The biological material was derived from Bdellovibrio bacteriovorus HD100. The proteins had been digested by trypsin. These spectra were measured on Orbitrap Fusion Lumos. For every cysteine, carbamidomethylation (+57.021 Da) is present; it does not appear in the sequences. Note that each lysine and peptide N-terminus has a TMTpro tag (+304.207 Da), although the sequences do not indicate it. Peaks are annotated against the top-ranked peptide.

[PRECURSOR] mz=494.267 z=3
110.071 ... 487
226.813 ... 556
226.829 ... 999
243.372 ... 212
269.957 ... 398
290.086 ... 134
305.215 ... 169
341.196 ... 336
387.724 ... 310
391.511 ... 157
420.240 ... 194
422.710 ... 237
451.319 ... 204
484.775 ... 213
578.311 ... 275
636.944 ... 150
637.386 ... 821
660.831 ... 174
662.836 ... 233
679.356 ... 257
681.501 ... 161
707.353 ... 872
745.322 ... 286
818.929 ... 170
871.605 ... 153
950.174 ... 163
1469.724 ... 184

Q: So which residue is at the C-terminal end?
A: K, that is, lysine.

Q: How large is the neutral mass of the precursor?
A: 1479.779 Da. Working: subtract the proton mass 1.00728 from the m/z, then multiply by 3.

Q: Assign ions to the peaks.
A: 451.32: y_1 +K, 637.39: y_3 +GE, 387.72: y_4++ +H, 420.24: b_1 +D, 578.31: b_3 +SA, 707.35: b_4 +E, 422.71: b_5++ +H, 679.36: a_4, 110.07: H immonium, 305.22: intact tag

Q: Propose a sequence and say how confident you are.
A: {"DSAEHGEK": "high, 99%"}

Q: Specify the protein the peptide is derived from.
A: Methyl accepting chemotaxis protein (tsr, Q6MMZ7), residues 281 to 288.

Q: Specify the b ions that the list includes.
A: b1, b3, b4 and b5.

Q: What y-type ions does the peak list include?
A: y1, y3 and y4.